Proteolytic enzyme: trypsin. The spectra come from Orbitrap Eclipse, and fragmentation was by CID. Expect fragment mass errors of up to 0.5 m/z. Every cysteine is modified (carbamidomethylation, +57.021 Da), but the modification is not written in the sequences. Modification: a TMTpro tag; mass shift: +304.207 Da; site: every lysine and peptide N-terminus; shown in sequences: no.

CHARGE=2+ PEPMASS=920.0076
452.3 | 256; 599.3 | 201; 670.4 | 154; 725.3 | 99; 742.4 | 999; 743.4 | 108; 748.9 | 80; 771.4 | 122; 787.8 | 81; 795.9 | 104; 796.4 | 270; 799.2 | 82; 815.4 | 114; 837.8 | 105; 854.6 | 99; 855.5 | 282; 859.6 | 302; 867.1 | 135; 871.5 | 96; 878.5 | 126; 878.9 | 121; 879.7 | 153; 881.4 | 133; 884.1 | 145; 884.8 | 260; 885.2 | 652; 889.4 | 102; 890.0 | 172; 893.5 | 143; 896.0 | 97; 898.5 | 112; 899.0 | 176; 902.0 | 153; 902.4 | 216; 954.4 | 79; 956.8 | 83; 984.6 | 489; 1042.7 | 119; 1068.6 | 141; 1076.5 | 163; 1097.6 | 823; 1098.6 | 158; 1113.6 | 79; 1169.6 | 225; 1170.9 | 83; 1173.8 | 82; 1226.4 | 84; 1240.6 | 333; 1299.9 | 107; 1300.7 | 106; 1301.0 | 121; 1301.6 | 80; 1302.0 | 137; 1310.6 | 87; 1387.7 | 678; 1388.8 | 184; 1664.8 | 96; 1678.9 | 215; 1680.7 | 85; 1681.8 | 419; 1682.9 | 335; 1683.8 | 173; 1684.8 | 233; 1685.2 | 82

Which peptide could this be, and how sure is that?
1. FFATNVLPGVANER (prob. 99%)

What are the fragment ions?
742.4	y7
855.5	y8
954.4	y9
1068.6	y10
1169.6	y11
1240.6	y12
1387.7	y13
452.3	b1
599.3	b2
670.4	b3
771.4	b4
984.6	b6
1097.6	b7
1664.8	b13
725.3	y7-NH3
1098.6	b7 13C
1388.8	y13 13C

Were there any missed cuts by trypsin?
No, none.

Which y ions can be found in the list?
y7, y8, y9, y10, y11, y12 and y13.

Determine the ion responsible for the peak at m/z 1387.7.
For m/z 1387.7, the assignment is y13: the last 13 residues (FATNVLPGVANER), charge 1+.